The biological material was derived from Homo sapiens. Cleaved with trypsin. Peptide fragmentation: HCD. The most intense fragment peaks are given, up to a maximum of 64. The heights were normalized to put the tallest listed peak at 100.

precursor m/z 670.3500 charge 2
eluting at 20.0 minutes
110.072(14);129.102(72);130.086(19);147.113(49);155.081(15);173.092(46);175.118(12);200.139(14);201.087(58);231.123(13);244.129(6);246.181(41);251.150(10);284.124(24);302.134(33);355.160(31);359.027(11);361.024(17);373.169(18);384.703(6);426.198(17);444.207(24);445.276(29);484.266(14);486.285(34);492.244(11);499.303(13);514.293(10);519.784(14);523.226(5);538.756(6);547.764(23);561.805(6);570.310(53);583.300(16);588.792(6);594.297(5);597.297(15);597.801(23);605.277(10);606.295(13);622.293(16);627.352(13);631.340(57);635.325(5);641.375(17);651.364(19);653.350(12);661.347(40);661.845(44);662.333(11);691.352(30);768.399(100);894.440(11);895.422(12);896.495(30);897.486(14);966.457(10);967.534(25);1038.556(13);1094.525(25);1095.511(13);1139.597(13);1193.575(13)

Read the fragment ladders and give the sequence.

Neutral mass 1338.685 Da (precursor m/z 670.3500, 2+).

Take water plus a proton (19.018) as the start and read the y series from the C-terminus:
y1 147.113: +128.095 = K
y2 246.181: +99.068 = V
y4 445.276: +199.095 = a gap that fits A + Q (order open)
y(n) 631.340: +186.064 = a gap that fits W, or A + D, or E + G (order open)
y(n) 768.399: +137.059 = H
y(n) 896.495: +128.096 = K
y(n) 967.534: +71.039 = A
y(n) 1038.556: +71.022 = A
From the end of the y ladder to the whole peptide (MH+): 301.14 = an unread stretch

b series, N-terminal end first, starting from the mass of a proton (1.007):
b2 201.087: +200.080 = a gap that fits A + E (order open)
b3 302.134: +101.047 = T
b4 373.169: +71.035 = A
b5 444.207: +71.038 = A
b(n) 895.422: +451.215 = an unread stretch
b(n) 966.457: +71.035 = A
b(n) 1094.525: +128.068 = Q
b(n) 1193.575: +99.050 = V
Beyond the last b ion, up to the whole peptide (MH+, less water): 128.11 = K

Together the steps give [200.080 Da]TAAKH[186.064 Da]AQVK, with each open stretch written as its mass.

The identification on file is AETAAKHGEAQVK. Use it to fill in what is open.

AE weighs 200.080, for the gap of 200.080.
GE weighs 186.064, for the gap of 186.064.
Calculated mass 1338.689 Da; observed 1338.685 Da.

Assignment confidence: high
Annotated peaks: 147.113 (y1); 246.181 (y2); 445.276 (y4); 631.340 (y6); 768.399 (y7); 384.703 (y7++); 896.495 (y8); 967.534 (y9); 484.266 (y9++); 1038.556 (y10); 519.784 (y10++); 570.310 (y11++); 201.087 (b2); 302.134 (b3); 373.169 (b4); 444.207 (b5); 895.422 (b9); 966.457 (b10); 1094.525 (b11); 547.764 (b11++); 1193.575 (b12); 597.297 (b12++); 129.102 (y1-H2O); 130.086 (y1-NH3); 561.805 (y11-NH3++); 284.124 (b3-H2O); 355.160 (b4-H2O); 426.198 (b5-H2O); 691.352 (b7-H2O); 538.756 (b11-H2O++); 588.792 (b12-NH3++); 173.092 (a2); 661.347 (precursor-H2O++); 661.845 (precursor-NH3++); 200.139 (int AK); 244.129 (int TAA); 110.072 (immonium H)